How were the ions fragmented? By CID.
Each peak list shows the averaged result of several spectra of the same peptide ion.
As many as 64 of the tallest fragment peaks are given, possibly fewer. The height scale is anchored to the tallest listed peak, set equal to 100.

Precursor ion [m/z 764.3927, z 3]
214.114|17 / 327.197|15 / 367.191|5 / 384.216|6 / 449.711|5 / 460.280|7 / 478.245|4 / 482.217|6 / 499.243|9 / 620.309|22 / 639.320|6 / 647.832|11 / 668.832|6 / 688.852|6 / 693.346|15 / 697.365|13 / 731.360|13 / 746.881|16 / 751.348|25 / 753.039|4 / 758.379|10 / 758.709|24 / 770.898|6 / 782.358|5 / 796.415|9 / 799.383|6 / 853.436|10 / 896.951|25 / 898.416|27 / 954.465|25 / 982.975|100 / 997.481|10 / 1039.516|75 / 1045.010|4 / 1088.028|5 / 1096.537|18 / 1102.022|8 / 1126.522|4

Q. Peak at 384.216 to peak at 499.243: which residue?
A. For a gap of 115.027, the match is aspartate (D), with residue mass 115.027.

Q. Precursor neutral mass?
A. It comes to 2290.156 Da, via (m/z − 1.00728) × 3.

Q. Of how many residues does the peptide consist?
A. The peptide has 20 residues.

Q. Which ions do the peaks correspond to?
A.
* 982.975 = y17 2+
* 1039.516 = y18 2+
* 898.416 = y7
* 751.348 = y6
* 954.465 = y16 2+
* 896.951 = y15 2+
* 758.709 = p-NH3 3+
* 620.309 = y5
* 1096.537 = y19 2+
* 214.114 = b2
* 746.881 = y12 2+
* 693.346 = y18 3+
* 327.197 = b3
* 731.360 = y19 3+
* 697.365 = b13 2+
* 647.832 = b12 2+
* 758.379 = p-H2O 3+
* 997.481 = y8
* 853.436 = y14 2+
* 796.415 = y13 2+
* 499.243 = b5
* 460.280 = y4
* 482.217 = b5-NH3
* 668.832 = y11 2+
* 799.383 = b8
* 770.898 = b14 2+
* 384.216 = b4
* 639.320 = b12-NH3 2+
* 688.852 = b13-NH3 2+
* 367.191 = b4-NH3
* 1088.028 = y19-NH3 2+
* 782.358 = b8-NH3
* 449.711 = y7 2+
* 1126.522 = y9
* 478.245 = b9 2+

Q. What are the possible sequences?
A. VNLGDSNVRPLEVFMC(cam)SVVR (99%)